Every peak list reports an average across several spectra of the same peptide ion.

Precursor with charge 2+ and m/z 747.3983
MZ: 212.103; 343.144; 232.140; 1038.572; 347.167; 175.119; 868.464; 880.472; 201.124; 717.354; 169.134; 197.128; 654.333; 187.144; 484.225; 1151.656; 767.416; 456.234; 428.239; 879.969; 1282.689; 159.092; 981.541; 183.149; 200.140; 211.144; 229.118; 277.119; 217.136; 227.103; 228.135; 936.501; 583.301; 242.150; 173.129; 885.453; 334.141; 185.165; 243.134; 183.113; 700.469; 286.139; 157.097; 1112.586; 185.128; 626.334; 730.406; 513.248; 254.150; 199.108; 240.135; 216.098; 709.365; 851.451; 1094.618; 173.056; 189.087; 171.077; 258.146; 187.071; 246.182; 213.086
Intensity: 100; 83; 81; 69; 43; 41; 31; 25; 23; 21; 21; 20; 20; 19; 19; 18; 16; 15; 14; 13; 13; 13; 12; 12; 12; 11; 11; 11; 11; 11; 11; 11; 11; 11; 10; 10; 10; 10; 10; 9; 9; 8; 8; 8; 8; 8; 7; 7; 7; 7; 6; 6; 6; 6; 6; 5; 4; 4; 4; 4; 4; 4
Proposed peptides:
* PNMIGLTIAVHN[Deamidated]GR	firm, 99%
Calculated mass: 1492.7820 Da
Share of listed intensity explained: 59%
Backbone bonds with an ion: 12 of 13
Protein's organism: Escherichia coli
Fragment assignments: 173.056: int. N[Deamidated]G, 175.119: y1+, 185.128: int. IA, 212.103: b2+, 232.140: y2+, 343.144: b3+, 347.167: y3+, 428.239: a4+, 456.234: b4+, 484.225: y4+, 513.248: b5+, 583.301: y5+, 626.334: b6+, 654.333: y6+, 709.365: b7-H2O+, 767.416: y7+, 868.464: y8+, 981.541: y9+, 1038.572: y10+, 1151.656: y11+, 1282.689: y12+

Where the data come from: Species: Escherichia coli. Note that fragmentation was by HCD.